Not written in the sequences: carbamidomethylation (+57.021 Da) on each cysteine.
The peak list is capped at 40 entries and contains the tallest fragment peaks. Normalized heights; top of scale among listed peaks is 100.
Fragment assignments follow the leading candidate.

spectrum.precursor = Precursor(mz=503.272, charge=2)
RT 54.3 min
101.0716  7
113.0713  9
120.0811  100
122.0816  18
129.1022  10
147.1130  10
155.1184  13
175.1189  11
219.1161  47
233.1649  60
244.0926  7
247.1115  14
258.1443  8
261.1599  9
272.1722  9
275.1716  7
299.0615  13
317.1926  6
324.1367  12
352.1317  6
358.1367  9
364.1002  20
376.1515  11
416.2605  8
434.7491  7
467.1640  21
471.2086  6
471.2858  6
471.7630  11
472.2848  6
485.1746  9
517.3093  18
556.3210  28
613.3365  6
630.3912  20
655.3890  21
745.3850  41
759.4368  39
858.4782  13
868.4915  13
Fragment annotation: [(175.1189, "y1"), (317.1926, "y3"), (416.2605, "y4"), (517.3093, "y5"), (630.3912, "y6"), (759.4368, "y7"), (247.1115, "b2"), (376.1515, "b3"), (219.1161, "a2")]
Leading candidate: M(ox)VELTVAAR
Probability correct: 99%
Next best: none close
Modified residues: oxidation on M1
Formula: C42H76N12O14S
Theoretical neutral mass: 1004.5325 Da
From protein: Selenocysteine insertion sequence-binding protein 2 (SECISBP2, Q96T21)
Protein's organism: Homo sapiens
Precursor neutral mass: 1004.529 Da
Residues the ladder does not order: M1-V2

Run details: Source species: Homo sapiens. The sample: material: induced regulatory CD4+ T cells; treatment: UV crosslinking; extract: oligo-dT RNA interactome capture eluate, RNase treated. Proteolysis: trypsin. The fragmentation method was HCD, and the measurements were made on Q Exactive HF.